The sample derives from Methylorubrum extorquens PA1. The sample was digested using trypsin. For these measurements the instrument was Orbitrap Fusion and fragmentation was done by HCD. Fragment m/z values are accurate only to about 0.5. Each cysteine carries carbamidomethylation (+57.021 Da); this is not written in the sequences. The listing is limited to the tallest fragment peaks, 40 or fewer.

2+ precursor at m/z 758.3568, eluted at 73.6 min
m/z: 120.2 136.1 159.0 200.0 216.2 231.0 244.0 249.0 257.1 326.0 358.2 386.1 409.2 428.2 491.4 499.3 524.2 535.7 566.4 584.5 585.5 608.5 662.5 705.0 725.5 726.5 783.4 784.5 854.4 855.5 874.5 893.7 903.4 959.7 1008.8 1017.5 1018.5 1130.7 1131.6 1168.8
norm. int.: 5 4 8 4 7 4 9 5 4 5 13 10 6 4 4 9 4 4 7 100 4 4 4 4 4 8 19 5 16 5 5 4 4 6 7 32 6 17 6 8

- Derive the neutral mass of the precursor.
  By the relation M = (m/z − 1.00728) × 2, M is 1514.699 Da.

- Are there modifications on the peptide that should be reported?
  Negative.

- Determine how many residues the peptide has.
  Length: 14 residues.

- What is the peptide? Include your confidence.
  1) AAGWLYAGMADAYR: almost certain, 99%

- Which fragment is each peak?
  imm. Y at 136.1, imm. W at 159.0, a4 at 358.2, b4 at 386.1, y3 at 409.2, b5 at 499.3, y4 at 524.2, y6 at 726.5, y7 at 783.4, y7 isotope at 784.5, y8 at 854.4, y8 isotope at 855.5, y9 at 1017.5, y9 isotope at 1018.5, y10 at 1130.7, y10 isotope at 1131.6

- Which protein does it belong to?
  Aminopeptidase (KEC54_19065, A0AAX3WAL9), residues 88 to 101; it is shared, with other genes numbering 1.

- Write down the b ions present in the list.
  b4 and b5.